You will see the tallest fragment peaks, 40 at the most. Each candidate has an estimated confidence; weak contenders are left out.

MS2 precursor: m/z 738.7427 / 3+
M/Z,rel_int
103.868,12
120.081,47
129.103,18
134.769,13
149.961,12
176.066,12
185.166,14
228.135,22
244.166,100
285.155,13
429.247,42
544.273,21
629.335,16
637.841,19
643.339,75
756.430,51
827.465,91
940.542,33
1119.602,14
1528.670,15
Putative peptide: QTALQTSFGINLLALVDGQPK (fairly confident, 90%)
Theoretical neutral mass: 2213.2056 Da
Precursor mass error: +0.3 ppm
Source protein: DNA gyrase subunit A (gyrA, P05653)
Location: 323-343
Protein's organism: Bacillus subtilis
Observed mass: 2213.206 Da
Matched peaks: 244.166 y2; 827.465 y8; 643.339 b6; 756.430 y7; 120.081 F immonium; 429.247 y4; 940.542 y9; 228.135 IN internal; 544.273 y5; 129.103 y1-H2O; 285.155 GIN internal

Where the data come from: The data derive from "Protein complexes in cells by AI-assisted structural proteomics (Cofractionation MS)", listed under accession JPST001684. The biological source of the sample is Bacillus subtilis subsp. subtilis str. 168. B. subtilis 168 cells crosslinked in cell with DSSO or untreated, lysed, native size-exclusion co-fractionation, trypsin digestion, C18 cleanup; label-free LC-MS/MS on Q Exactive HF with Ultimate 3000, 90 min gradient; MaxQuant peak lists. The sample: strain: 168. Digestion: trypsin.